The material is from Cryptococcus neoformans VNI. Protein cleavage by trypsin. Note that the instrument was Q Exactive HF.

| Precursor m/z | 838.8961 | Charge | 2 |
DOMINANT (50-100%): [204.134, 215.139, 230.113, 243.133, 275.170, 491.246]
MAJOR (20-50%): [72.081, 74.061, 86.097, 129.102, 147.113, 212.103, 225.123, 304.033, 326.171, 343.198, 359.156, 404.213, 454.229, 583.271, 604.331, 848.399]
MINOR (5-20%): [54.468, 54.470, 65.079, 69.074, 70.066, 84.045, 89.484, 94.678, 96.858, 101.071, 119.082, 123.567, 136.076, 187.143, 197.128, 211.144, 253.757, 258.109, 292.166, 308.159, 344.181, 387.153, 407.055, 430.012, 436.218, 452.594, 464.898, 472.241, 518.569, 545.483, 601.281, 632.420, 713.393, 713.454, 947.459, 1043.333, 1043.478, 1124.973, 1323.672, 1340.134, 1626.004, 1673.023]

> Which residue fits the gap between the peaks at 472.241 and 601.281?
The match is glutamate (E): gap 129.040, residue mass 129.043.

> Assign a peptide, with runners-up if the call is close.
1. ELTQEEVDEISEAGK (confidence 99%)

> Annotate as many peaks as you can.
y1: 147.113
y2: 204.134
y3: 275.170
y4: 404.213
y5: 491.246
y6: 604.331
y8: 848.399
y9: 947.459
b2: 243.133
b3: 344.181
b4: 472.241
b5: 601.281
y1-H2O: 129.102
b2-H2O: 225.123
b3-H2O: 326.171
b4-H2O: 454.229
b5-H2O: 583.271
a2: 215.139
int(TQ-H2O): 212.103
int(TQ): 230.113
int(QE): 258.109
int(LTQ): 343.198
int(TQE): 359.156
int(QEE): 387.153
imm(V): 72.081
imm(T): 74.061
imm(E-H2O): 84.045
imm(L/I): 86.097
imm(Q): 101.071